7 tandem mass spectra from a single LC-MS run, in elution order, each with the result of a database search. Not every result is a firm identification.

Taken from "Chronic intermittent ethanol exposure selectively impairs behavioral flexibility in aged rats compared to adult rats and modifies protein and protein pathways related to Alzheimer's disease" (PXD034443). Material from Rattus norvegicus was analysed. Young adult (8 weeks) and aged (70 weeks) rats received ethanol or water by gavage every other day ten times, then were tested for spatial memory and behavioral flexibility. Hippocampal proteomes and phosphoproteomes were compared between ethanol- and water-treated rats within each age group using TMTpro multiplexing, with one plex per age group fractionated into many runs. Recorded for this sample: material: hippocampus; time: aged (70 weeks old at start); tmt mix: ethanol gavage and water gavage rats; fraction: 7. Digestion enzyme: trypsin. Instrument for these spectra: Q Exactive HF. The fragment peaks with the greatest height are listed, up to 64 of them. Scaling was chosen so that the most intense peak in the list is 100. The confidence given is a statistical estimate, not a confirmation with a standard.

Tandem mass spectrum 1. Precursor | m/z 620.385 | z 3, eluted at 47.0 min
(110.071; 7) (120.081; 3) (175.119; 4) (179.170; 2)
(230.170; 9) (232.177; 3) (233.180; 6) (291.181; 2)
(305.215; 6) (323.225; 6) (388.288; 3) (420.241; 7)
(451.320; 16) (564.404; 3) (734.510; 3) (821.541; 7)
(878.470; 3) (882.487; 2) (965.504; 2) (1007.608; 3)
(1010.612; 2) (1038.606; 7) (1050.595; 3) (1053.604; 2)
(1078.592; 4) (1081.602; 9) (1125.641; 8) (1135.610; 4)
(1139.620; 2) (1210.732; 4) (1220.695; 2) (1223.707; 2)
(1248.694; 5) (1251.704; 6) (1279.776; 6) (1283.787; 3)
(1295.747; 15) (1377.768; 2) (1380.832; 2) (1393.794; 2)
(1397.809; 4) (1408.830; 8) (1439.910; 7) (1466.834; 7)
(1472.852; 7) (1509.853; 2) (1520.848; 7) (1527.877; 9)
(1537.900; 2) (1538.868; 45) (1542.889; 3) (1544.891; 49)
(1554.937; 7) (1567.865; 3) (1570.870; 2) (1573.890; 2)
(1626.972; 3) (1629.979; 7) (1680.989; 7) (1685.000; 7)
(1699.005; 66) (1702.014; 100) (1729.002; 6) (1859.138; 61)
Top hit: (tmtpro)-DK(tmtpro)GESLGIK(tmtpro)
Certainty: fairly confident
Matched peaks:
(110.071; 7)[?] (120.081; 3)[?] (175.119; 4)[?] (179.170; 2)[?]
(230.170; 9)[?] (232.177; 3)[?] (233.180; 6)[?] (291.181; 2)[?]
(305.215; 6)[tag ion] (323.225; 6)[?] (388.288; 3)[?] (420.241; 7)[b1]
(451.320; 16)[y1] (564.404; 3)[y2] (734.510; 3)[y4] (821.541; 7)[y5]
(878.470; 3)[?] (882.487; 2)[?] (965.504; 2)[?] (1007.608; 3)[y7]
(1010.612; 2)[a4] (1038.606; 7)[b4] (1050.595; 3)[?] (1053.604; 2)[?]
(1078.592; 4)[?] (1081.602; 9)[?] (1125.641; 8)[b5] (1135.610; 4)[?]
(1139.620; 2)[?] (1210.732; 4)[?] (1220.695; 2)[?] (1223.707; 2)[?]
(1248.694; 5)[?] (1251.704; 6)[?] (1279.776; 6)[?] (1283.787; 3)[?]
(1295.747; 15)[b7] (1377.768; 2)[?] (1380.832; 2)[a8] (1393.794; 2)[?]
(1397.809; 4)[?] (1408.830; 8)[b8] (1439.910; 7)[y8] (1466.834; 7)[?]
(1472.852; 7)[?] (1509.853; 2)[?] (1520.848; 7)[?] (1527.877; 9)[?]
(1537.900; 2)[?] (1538.868; 45)[?] (1542.889; 3)[?] (1544.891; 49)[?]
(1554.937; 7)[?] (1567.865; 3)[?] (1570.870; 2)[?] (1573.890; 2)[?]
(1626.972; 3)[?] (1629.979; 7)[?] (1680.989; 7)[?] (1685.000; 7)[?]
(1699.005; 66)[?] (1702.014; 100)[?] (1729.002; 6)[?] (1859.138; 61)[precursor]

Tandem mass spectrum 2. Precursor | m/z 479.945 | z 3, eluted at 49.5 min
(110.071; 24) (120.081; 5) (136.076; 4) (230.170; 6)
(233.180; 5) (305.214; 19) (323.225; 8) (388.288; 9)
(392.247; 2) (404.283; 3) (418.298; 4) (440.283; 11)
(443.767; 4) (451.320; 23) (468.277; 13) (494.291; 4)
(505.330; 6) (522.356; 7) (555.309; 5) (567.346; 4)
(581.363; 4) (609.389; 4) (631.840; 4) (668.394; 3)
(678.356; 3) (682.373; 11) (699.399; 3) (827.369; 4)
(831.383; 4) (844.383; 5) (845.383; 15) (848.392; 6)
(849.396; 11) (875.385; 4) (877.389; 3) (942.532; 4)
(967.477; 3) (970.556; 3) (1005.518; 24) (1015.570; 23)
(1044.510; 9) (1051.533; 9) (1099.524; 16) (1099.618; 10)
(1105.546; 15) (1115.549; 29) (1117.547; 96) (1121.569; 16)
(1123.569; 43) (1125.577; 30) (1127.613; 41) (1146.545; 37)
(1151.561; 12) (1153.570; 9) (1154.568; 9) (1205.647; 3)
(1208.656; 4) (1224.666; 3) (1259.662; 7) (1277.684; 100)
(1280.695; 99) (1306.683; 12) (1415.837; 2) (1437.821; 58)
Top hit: (tmtpro)-YISAPEK(tmtpro) with a sodium ion in place of a proton (+21.982 Da); the site is not settled
Certainty: tentative
Matched peaks:
(110.071; 24)[?] (120.081; 5)[?] (136.076; 4)[immonium Y] (230.170; 6)[?]
(233.180; 5)[?] (305.214; 19)[tag ion] (323.225; 8)[?] (388.288; 9)[?]
(392.247; 2)[?] (404.283; 3)[?] (418.298; 4)[?] (440.283; 11)[a1]
(443.767; 4)[?] (451.320; 23)[y1] (468.277; 13)[b1] (494.291; 4)[?]
(505.330; 6)[?] (522.356; 7)[?] (555.309; 5)[?] (567.346; 4)[?]
(581.363; 4)[b2] (609.389; 4)[?] (631.840; 4)[?] (668.394; 3)[b3]
(678.356; 3)[?] (682.373; 11)[y3-NH3] (699.399; 3)[y3] (827.369; 4)[?]
(831.383; 4)[?] (844.383; 5)[?] (845.383; 15)[?] (848.392; 6)[?]
(849.396; 11)[?] (875.385; 4)[?] (877.389; 3)[?] (942.532; 4)[?]
(967.477; 3)[?] (970.556; 3)[y6] (1005.518; 24)[?] (1015.570; 23)[?]
(1044.510; 9)[?] (1051.533; 9)[?] (1099.524; 16)[?] (1099.618; 10)[?]
(1105.546; 15)[?] (1115.549; 29)[?] (1117.547; 96)[?] (1121.569; 16)[?]
(1123.569; 43)[?] (1125.577; 30)[?] (1127.613; 41)[?] (1146.545; 37)[?]
(1151.561; 12)[?] (1153.570; 9)[?] (1154.568; 9)[?] (1205.647; 3)[?]
(1208.656; 4)[?] (1224.666; 3)[?] (1259.662; 7)[?] (1277.684; 100)[?]
(1280.695; 99)[?] (1306.683; 12)[?] (1415.837; 2)[?] (1437.821; 58)[precursor]

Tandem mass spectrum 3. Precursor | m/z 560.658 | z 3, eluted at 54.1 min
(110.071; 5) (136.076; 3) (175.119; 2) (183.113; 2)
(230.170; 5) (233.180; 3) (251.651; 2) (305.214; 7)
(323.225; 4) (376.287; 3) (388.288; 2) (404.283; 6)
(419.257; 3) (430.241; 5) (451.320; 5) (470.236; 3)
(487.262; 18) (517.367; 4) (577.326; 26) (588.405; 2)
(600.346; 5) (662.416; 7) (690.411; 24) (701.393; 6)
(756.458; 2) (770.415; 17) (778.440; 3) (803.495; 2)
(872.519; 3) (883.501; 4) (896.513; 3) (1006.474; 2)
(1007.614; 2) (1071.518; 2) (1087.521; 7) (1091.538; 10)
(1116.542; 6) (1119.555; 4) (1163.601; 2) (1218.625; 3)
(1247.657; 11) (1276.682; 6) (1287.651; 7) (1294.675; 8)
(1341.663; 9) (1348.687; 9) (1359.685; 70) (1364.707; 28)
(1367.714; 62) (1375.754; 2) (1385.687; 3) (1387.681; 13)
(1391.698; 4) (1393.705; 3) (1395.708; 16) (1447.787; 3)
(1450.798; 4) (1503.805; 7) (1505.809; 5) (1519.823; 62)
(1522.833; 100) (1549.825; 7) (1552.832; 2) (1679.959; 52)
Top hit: (tmtpro)-VLAGQEYAAK(tmtpro), carrying a sodium ion in place of a proton (+21.982 Da) at an undetermined site
Certainty: tentative
Matched peaks:
(110.071; 5)[?] (136.076; 3)[immonium Y] (175.119; 2)[?] (183.113; 2)[?]
(230.170; 5)[?] (233.180; 3)[?] (251.651; 2)[?] (305.214; 7)[tag ion]
(323.225; 4)[?] (376.287; 3)[a1] (388.288; 2)[?] (404.283; 6)[b1]
(419.257; 3)[?] (430.241; 5)[?] (451.320; 5)[y1] (470.236; 3)[?]
(487.262; 18)[?] (517.367; 4)[b2] (577.326; 26)[?] (588.405; 2)[b3]
(600.346; 5)[?] (662.416; 7)[?] (690.411; 24)[?] (701.393; 6)[?]
(756.458; 2)[y4] (770.415; 17)[?] (778.440; 3)[?] (803.495; 2)[?]
(872.519; 3)[?] (883.501; 4)[?] (896.513; 3)[?] (1006.474; 2)[?]
(1007.614; 2)[?] (1071.518; 2)[?] (1087.521; 7)[?] (1091.538; 10)[?]
(1116.542; 6)[?] (1119.555; 4)[?] (1163.601; 2)[y8] (1218.625; 3)[?]
(1247.657; 11)[?] (1276.682; 6)[y9] (1287.651; 7)[?] (1294.675; 8)[?]
(1341.663; 9)[?] (1348.687; 9)[?] (1359.685; 70)[?] (1364.707; 28)[?]
(1367.714; 62)[?] (1375.754; 2)[?] (1385.687; 3)[?] (1387.681; 13)[?]
(1391.698; 4)[?] (1393.705; 3)[?] (1395.708; 16)[?] (1447.787; 3)[?]
(1450.798; 4)[?] (1503.805; 7)[?] (1505.809; 5)[?] (1519.823; 62)[?]
(1522.833; 100)[?] (1549.825; 7)[?] (1552.832; 2)[?] (1679.959; 52)[precursor]

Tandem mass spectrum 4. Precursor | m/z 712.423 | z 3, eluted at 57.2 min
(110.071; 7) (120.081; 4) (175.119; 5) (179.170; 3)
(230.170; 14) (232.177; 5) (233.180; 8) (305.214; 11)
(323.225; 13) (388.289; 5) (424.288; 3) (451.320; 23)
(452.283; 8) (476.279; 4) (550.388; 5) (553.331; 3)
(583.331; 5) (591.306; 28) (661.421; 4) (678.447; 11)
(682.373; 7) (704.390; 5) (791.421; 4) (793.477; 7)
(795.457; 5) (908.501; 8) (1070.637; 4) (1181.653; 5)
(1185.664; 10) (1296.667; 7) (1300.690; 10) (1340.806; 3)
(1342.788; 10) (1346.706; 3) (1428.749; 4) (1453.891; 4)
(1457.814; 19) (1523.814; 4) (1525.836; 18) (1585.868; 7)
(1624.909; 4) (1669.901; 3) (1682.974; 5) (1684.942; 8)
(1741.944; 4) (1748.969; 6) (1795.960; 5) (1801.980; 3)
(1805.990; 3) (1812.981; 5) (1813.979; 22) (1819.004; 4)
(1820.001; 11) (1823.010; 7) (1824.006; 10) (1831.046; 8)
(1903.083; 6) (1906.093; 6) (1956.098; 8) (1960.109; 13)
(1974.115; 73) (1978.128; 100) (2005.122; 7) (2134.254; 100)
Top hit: (tmtpro)-FTELK(tmtpro)DDQVK(tmtpro)
Certainty: confident
Matched peaks:
(110.071; 7)[?] (120.081; 4)[immonium F] (175.119; 5)[?] (179.170; 3)[?]
(230.170; 14)[?] (232.177; 5)[?] (233.180; 8)[?] (305.214; 11)[tag ion]
(323.225; 13)[?] (388.289; 5)[?] (424.288; 3)[a1] (451.320; 23)[y1]
(452.283; 8)[b1] (476.279; 4)[?] (550.388; 5)[y2] (553.331; 3)[b2]
(583.331; 5)[?] (591.306; 28)[?] (661.421; 4)[y3-NH3] (678.447; 11)[y3]
(682.373; 7)[b3] (704.390; 5)[?] (791.421; 4)[?] (793.477; 7)[y4]
(795.457; 5)[b4] (908.501; 8)[y5] (1070.637; 4)[?] (1181.653; 5)[?]
(1185.664; 10)[?] (1296.667; 7)[?] (1300.690; 10)[?] (1340.806; 3)[y6]
(1342.788; 10)[b6] (1346.706; 3)[?] (1428.749; 4)[?] (1453.891; 4)[y7]
(1457.814; 19)[b7] (1523.814; 4)[?] (1525.836; 18)[?] (1585.868; 7)[b8]
(1624.909; 4)[?] (1669.901; 3)[?] (1682.974; 5)[?] (1684.942; 8)[b9]
(1741.944; 4)[?] (1748.969; 6)[?] (1795.960; 5)[?] (1801.980; 3)[?]
(1805.990; 3)[?] (1812.981; 5)[?] (1813.979; 22)[?] (1819.004; 4)[?]
(1820.001; 11)[?] (1823.010; 7)[?] (1824.006; 10)[?] (1831.046; 8)[?]
(1903.083; 6)[?] (1906.093; 6)[?] (1956.098; 8)[?] (1960.109; 13)[?]
(1974.115; 73)[?] (1978.128; 100)[?] (2005.122; 7)[?] (2134.254; 100)[?]

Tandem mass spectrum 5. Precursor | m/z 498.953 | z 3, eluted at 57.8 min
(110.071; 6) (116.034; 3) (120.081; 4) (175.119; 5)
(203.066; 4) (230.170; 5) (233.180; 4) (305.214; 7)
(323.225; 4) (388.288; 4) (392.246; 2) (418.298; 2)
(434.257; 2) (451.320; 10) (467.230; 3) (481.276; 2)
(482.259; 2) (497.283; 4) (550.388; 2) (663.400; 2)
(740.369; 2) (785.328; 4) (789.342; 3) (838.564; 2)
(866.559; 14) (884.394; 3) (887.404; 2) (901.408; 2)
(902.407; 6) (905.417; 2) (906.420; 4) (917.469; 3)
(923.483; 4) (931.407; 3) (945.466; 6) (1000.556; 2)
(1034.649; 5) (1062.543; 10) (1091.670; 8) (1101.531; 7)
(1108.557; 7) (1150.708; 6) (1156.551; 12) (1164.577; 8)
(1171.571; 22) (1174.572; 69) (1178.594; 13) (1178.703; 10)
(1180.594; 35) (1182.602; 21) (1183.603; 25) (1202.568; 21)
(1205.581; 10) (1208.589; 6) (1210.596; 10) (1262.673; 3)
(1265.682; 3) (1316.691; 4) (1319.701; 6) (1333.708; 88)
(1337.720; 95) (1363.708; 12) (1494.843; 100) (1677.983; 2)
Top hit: (tmtpro)-SLSAMEVK(tmtpro), carrying a sodium ion in place of a proton (+21.982 Da) at an undetermined site
Certainty: doubtful
Matched peaks:
(110.071; 6)[?] (116.034; 3)[?] (120.081; 4)[?] (175.119; 5)[?]
(203.066; 4)[?] (230.170; 5)[?] (233.180; 4)[?] (305.214; 7)[tag ion]
(323.225; 4)[?] (388.288; 4)[?] (392.246; 2)[b1] (418.298; 2)[?]
(434.257; 2)[?] (451.320; 10)[y1] (467.230; 3)[?] (481.276; 2)[?]
(482.259; 2)[?] (497.283; 4)[?] (550.388; 2)[y2] (663.400; 2)[b4]
(740.369; 2)[?] (785.328; 4)[?] (789.342; 3)[?] (838.564; 2)[?]
(866.559; 14)[?] (884.394; 3)[?] (887.404; 2)[?] (901.408; 2)[?]
(902.407; 6)[?] (905.417; 2)[?] (906.420; 4)[?] (917.469; 3)[a6]
(923.483; 4)[?] (931.407; 3)[?] (945.466; 6)[b6] (1000.556; 2)[?]
(1034.649; 5)[?] (1062.543; 10)[?] (1091.670; 8)[?] (1101.531; 7)[?]
(1108.557; 7)[?] (1150.708; 6)[?] (1156.551; 12)[?] (1164.577; 8)[?]
(1171.571; 22)[?] (1174.572; 69)[?] (1178.594; 13)[?] (1178.703; 10)[?]
(1180.594; 35)[?] (1182.602; 21)[?] (1183.603; 25)[?] (1202.568; 21)[?]
(1205.581; 10)[?] (1208.589; 6)[?] (1210.596; 10)[?] (1262.673; 3)[?]
(1265.682; 3)[?] (1316.691; 4)[?] (1319.701; 6)[?] (1333.708; 88)[?]
(1337.720; 95)[?] (1363.708; 12)[?] (1494.843; 100)[precursor] (1677.983; 2)[?]

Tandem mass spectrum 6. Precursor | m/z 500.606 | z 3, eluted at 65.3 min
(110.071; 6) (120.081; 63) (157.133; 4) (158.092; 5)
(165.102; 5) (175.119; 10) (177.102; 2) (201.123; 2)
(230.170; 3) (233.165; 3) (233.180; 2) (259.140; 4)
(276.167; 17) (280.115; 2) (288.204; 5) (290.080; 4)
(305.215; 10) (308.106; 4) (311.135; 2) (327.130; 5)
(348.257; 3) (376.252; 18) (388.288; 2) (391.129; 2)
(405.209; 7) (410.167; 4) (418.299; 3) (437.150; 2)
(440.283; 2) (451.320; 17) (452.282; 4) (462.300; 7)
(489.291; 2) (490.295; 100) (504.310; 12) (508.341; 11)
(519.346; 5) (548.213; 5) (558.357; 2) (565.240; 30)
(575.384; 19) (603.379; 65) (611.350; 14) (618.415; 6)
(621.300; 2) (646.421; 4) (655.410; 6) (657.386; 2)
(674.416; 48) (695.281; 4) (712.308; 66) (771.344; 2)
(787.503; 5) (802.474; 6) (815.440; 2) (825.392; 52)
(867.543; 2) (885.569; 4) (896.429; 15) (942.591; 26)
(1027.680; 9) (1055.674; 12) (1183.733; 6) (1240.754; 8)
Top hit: (tmtpro)-ANIAIFC(cam)ETR selected as M+1
Certainty: confident
Matched peaks:
(110.071; 6)[?] (120.081; 63)[immonium F] (157.133; 4)[?] (158.092; 5)[y1-NH3]
(165.102; 5)[?] (175.119; 10)[y1] (177.102; 2)[?] (201.123; 2)[?]
(230.170; 3)[?] (233.165; 3)[?] (233.180; 2)[?] (259.140; 4)[y2-NH3]
(276.167; 17)[y2] (280.115; 2)[?] (288.204; 5)[?] (290.080; 4)[internal C(cam)E]
(305.215; 10)[tag ion] (308.106; 4)[internal FC(cam)] (311.135; 2)[?] (327.130; 5)[?]
(348.257; 3)[a1] (376.252; 18)[b1] (388.288; 2)[?] (391.129; 2)[internal C(cam)ET]
(405.209; 7)[y3] (410.167; 4)[?] (418.299; 3)[?] (437.150; 2)[internal FC(cam)E]
(440.283; 2)[?] (451.320; 17)[?] (452.282; 4)[?] (462.300; 7)[a2]
(489.291; 2)[?] (490.295; 100)[b2] (504.310; 12)[?] (508.341; 11)[?]
(519.346; 5)[?] (548.213; 5)[y4-NH3] (558.357; 2)[?] (565.240; 30)[y4]
(575.384; 19)[a3] (603.379; 65)[b3] (611.350; 14)[?] (618.415; 6)[?]
(621.300; 2)[?] (646.421; 4)[a4] (655.410; 6)[?] (657.386; 2)[b4-NH3]
(674.416; 48)[b4] (695.281; 4)[y5-NH3] (712.308; 66)[y5] (771.344; 2)[?]
(787.503; 5)[b5] (802.474; 6)[?] (815.440; 2)[?] (825.392; 52)[y6]
(867.543; 2)[?] (885.569; 4)[?] (896.429; 15)[y7] (942.591; 26)[?]
(1027.680; 9)[?] (1055.674; 12)[?] (1183.733; 6)[?] (1240.754; 8)[?]

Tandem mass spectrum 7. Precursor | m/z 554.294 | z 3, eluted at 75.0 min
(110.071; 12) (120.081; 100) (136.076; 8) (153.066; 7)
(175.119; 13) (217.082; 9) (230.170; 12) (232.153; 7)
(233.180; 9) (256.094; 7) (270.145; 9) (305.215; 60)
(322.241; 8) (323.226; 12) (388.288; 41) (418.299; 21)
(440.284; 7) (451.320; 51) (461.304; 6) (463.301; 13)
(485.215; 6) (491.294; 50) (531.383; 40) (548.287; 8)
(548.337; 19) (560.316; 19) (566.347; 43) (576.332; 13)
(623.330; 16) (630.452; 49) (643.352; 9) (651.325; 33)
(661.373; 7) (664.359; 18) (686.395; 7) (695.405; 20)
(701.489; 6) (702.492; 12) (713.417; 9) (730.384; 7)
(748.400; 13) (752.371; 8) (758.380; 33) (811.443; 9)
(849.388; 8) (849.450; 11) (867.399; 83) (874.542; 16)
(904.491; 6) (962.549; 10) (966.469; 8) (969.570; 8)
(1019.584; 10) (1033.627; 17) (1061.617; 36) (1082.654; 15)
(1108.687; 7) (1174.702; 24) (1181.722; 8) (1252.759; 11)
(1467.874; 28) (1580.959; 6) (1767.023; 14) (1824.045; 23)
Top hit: (tmtpro)-WC(cam)TDVFD(-h2o)K(tmtpro)
Certainty: leaning
Matched peaks:
(110.071; 12)[?] (120.081; 100)[immonium F] (136.076; 8)[?] (153.066; 7)[?]
(175.119; 13)[?] (217.082; 9)[?] (230.170; 12)[?] (232.153; 7)[?]
(233.180; 9)[?] (256.094; 7)[?] (270.145; 9)[?] (305.215; 60)[tag ion]
(322.241; 8)[?] (323.226; 12)[?] (388.288; 41)[?] (418.299; 21)[?]
(440.284; 7)[?] (451.320; 51)[y1] (461.304; 6)[?] (463.301; 13)[a1]
(485.215; 6)[?] (491.294; 50)[b1] (531.383; 40)[?] (548.287; 8)[precursor-H2O³⁺]
(548.337; 19)[y2] (560.316; 19)[?] (566.347; 43)[?] (576.332; 13)[?]
(623.330; 16)[a2] (630.452; 49)[?] (643.352; 9)[?] (651.325; 33)[b2]
(661.373; 7)[?] (664.359; 18)[?] (686.395; 7)[?] (695.405; 20)[y3]
(701.489; 6)[?] (702.492; 12)[?] (713.417; 9)[?] (730.384; 7)[?]
(748.400; 13)[?] (752.371; 8)[b3] (758.380; 33)[?] (811.443; 9)[?]
(849.388; 8)[b4-H2O] (849.450; 11)[?] (867.399; 83)[b4] (874.542; 16)[?]
(904.491; 6)[?] (962.549; 10)[?] (966.469; 8)[b5] (969.570; 8)[?]
(1019.584; 10)[?] (1033.627; 17)[?] (1061.617; 36)[?] (1082.654; 15)[?]
(1108.687; 7)[?] (1174.702; 24)[?] (1181.722; 8)[?] (1252.759; 11)[?]
(1467.874; 28)[?] (1580.959; 6)[?] (1767.023; 14)[?] (1824.045; 23)[?]